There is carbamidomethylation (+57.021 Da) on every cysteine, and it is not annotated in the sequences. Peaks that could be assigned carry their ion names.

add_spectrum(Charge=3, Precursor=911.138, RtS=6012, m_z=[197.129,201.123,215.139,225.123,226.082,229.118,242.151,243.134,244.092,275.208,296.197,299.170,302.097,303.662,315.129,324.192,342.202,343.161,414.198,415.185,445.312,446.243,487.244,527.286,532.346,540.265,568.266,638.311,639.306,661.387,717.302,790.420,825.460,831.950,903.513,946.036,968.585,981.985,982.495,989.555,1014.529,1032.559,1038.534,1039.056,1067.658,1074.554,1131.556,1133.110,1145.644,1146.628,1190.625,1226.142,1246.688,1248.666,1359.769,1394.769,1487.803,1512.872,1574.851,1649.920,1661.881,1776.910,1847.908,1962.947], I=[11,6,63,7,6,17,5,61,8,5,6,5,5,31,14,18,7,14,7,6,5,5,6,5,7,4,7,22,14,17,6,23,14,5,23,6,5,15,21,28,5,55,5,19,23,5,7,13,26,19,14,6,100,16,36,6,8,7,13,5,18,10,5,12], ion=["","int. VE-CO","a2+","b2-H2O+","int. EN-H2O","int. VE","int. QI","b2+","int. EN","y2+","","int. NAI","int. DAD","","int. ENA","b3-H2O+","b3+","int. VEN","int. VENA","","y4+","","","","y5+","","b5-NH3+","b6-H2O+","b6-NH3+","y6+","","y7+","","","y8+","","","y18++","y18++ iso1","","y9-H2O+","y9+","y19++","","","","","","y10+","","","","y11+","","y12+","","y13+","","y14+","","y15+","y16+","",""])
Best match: ELVENAIDADSSQITIEIEESGLKK
Match confidence: almost certain
Mods: none; Elemental formula: C116H195N29O46; Monoisotopic mass: 2730.3811 Da; Species: Streptococcus mutans; Observed mass: 2730.392 Da

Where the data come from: Origin (species): Streptococcus mutans serotype C. Enzyme: trypsin. The peptides were measured on Q Exactive HF.